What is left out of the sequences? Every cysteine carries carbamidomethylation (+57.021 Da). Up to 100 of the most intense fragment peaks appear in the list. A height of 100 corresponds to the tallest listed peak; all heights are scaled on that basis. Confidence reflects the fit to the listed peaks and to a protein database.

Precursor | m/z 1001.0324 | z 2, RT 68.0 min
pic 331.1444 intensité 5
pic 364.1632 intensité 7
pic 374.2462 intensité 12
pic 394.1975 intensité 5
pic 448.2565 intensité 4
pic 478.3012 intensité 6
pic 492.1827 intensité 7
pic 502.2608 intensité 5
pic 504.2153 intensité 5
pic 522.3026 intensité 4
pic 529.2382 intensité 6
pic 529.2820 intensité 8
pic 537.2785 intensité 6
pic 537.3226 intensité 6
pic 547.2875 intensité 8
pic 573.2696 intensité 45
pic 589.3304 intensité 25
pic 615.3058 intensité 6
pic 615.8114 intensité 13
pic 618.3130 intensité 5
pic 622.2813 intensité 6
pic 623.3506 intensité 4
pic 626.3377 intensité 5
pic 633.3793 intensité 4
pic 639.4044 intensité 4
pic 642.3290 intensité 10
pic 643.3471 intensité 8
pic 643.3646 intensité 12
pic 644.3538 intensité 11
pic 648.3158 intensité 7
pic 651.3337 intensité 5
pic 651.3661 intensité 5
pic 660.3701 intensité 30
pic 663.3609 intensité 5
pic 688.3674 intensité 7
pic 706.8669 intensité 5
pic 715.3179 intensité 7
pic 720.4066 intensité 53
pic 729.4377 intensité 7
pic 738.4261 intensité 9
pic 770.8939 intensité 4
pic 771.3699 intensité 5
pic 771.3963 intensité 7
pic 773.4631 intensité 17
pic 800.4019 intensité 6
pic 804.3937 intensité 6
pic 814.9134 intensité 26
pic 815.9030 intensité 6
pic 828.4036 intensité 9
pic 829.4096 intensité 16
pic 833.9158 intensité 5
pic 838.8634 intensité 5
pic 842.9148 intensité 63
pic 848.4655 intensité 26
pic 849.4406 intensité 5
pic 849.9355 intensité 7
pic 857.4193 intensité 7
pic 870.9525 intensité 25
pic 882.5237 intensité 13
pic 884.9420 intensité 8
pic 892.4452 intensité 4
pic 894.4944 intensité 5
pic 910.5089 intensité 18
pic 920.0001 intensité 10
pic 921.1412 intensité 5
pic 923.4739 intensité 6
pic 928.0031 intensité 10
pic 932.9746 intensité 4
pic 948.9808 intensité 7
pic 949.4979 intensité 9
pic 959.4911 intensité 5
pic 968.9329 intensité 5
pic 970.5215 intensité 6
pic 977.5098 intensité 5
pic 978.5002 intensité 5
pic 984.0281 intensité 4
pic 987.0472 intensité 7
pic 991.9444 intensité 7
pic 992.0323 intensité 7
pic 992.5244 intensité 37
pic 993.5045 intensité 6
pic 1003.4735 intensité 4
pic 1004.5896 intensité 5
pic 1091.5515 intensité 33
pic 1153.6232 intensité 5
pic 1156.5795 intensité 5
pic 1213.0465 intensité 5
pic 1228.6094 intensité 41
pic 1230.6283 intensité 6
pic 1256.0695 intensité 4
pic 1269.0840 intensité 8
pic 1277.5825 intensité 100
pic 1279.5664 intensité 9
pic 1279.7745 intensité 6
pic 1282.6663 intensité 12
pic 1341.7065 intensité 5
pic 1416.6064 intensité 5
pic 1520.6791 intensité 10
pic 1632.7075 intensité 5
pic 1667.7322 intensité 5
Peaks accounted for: 522.30 is y4; 623.35 is y5; 720.41 is y6; 848.47 is y7; 977.51 is y8; 1091.55 is y9; 1228.61 is y10; 1341.71 is y11; 706.87 is y12^2; 770.89 is y13^2; 870.95 is y15^2; 374.25 is b3; 589.33 is b5; 660.37 is b6; 773.46 is b7; 910.51 is b8; 959.49 is y8-H2O; 537.28 is y9-H2O^2; 643.35 is b6-NH3; 882.52 is a8; 992.03 is precursor-H2O^2; 992.52 is precursor-NH3^2; 771.40 is y13^2 M+1
Rank 1: FLISQALHNEQPTLFSR
Reliability: almost certain, 99%
PTMs: none
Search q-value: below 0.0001
Precursor neutral mass: 2000.050 Da
Residues the ladder does not order: F1-L2, L14-R17

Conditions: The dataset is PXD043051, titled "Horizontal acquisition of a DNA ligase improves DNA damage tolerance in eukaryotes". Sample source (organism): Adineta vaga. Sample conditions: material: whole animal soluble protein extract. Digestion of the proteins employed trypsin. MS instrument: timsTOF Pro.